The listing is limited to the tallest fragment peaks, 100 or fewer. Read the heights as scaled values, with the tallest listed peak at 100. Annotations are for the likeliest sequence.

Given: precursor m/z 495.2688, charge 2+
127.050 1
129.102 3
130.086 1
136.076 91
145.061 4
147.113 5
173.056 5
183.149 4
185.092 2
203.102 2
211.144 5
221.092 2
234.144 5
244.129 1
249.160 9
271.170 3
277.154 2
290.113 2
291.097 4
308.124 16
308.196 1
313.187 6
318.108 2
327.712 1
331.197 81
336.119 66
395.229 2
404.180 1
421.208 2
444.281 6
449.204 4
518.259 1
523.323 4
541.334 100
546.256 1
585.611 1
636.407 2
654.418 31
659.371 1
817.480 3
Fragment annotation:
y1+ +K 147.113
y2+ +S 234.144
y3+ +P 331.197
y4+ +L 444.281
y5+ +P 541.334
y5++ 271.170
y6+ +I 654.418
y6++ 327.712
y7+ +Y 817.480
b2+ +DG 173.056
b3+ +Y 336.119
b4+ +I 449.204
b5+ +P 546.256
y1-H2O+ 129.102
y1-NH3+ 130.086
y3-H2O+ 313.187
y5-H2O+ 523.323
y6-H2O+ 636.407
b3-H2O+ 318.108
a2+ 145.061
a3+ 308.124
a4+ 421.208
a5+ 518.259
int(IP-CO) 183.149
int(PS) 185.092
int(IP) 211.144
int(GY) 221.092
int(YI-CO) 249.160
int(YI) 277.154
int(PLP) 308.196
int(PLPS) 395.229
imm. Y 136.076
Match: DGYIPLPSK, 0.99
Molecular formula: C46H72N10O14; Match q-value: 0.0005; Neutral mass: 988.523 Da

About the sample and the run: Recorded for this sample: material: biological traces on historical clothing; extract: SDS-PAGE single band, trypsin digest. Proteins were cut into peptides with trypsin. The mass spectrometer was Orbitrap Astral.